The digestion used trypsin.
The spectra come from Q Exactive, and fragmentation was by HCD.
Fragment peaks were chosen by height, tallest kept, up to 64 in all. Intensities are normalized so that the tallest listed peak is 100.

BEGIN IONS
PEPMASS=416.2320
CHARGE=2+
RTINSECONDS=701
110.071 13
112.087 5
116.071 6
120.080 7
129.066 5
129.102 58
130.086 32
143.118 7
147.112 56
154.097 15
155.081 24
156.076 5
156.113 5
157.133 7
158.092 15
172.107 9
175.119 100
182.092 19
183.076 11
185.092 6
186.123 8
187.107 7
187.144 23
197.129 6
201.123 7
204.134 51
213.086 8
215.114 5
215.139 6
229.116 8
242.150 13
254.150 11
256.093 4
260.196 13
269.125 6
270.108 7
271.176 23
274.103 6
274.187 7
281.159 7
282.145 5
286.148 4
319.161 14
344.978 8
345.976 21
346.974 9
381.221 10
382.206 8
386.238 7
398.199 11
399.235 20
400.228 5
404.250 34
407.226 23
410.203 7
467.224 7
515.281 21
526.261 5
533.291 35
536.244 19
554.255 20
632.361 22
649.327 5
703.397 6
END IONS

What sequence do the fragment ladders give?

Converting the precursor at m/z 416.2320 (2+) to neutral mass gives 830.449 Da.

For the y series, read from the C-terminus and start from water plus a proton (19.018):
y1 147.112: +128.094 = K
y2 260.196: +113.084 = L/I
y4 404.250: +144.054 = a gap that fits G + S (order open)
y5 533.291: +129.041 = E
y6 632.361: +99.070 = V
y7 703.397: +71.036 = A
Interval from the last y ion to the full peptide (MH+): 128.06 = Q

Combined: QAVE[144.054 Da]LK. These steps give only the mass of each gap. Each L may be isoleucine.

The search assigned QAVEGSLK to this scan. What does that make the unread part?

GS accounts for the 144.054 gap (calc. 144.053).
Its calculated mass is 830.450 Da, and the precursor gives 830.449.

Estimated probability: 0.99
Ions assigned: y1 (147.112); y2 (260.196); y4 (404.250); y5 (533.291); y6 (632.361); y7 (703.397); y1-H2O (129.102); y1-NH3 (130.086); y4-H2O (386.238); y5-H2O (515.281); b2-H2O (182.092); b2-NH3 (183.076); b3-H2O (281.159); b3-NH3 (282.145); b4-H2O (410.203); b5-H2O (467.224); b6-H2O (554.255); a2 (172.107); a3 (271.176); parent-H2O^2 (407.226); internal EGS-H2O (256.093); internal EGS (274.103)